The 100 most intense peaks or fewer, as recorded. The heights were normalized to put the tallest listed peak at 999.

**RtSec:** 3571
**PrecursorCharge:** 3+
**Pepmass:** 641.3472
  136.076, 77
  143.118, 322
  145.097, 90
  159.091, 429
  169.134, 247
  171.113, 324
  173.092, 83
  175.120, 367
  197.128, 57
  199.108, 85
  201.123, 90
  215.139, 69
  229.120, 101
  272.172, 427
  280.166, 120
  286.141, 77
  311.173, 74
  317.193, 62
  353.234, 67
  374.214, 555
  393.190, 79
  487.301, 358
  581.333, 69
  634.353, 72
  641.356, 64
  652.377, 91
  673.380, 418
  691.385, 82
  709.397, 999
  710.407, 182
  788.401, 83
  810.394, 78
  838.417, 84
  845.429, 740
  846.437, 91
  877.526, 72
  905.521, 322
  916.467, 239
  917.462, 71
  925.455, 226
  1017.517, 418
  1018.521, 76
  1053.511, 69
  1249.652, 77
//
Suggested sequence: RPVVEAGPVTAGDWIGAAR
Match probability: 99%
Precursor error: +1.4 ppm
Fragment matches: 143.118 IG-CO internal, 145.097 TA-CO internal, 159.091 immonium W, 169.134 PV-CO internal, 171.113 IG internal, 173.092 TA internal, 175.120 y(1), 197.128 PV internal, 201.123 VT internal, 229.120 VE internal, 317.193 y(3), 353.234 b(3), 374.214 y(4), 487.301 y(5), 581.333 b(5), 652.377 b(6), 673.380 y(6), 691.385 b(7)-H2O, 709.397 b(7), 710.407 b(7) isotope, 788.401 y(7), 845.429 y(8), 846.437 y(8) isotope, 877.526 a(9), 905.521 b(9), 916.467 y(9), 917.462 y(9) isotope, 1017.517 y(10), 1018.521 y(10) isotope, 1249.652 b(13)

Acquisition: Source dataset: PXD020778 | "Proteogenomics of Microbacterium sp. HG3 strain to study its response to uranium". Sampled organism(s): Microbacterium sp. Sample details: strain: HG3. Digestion was done with trypsin. The data come from Q Exactive HF.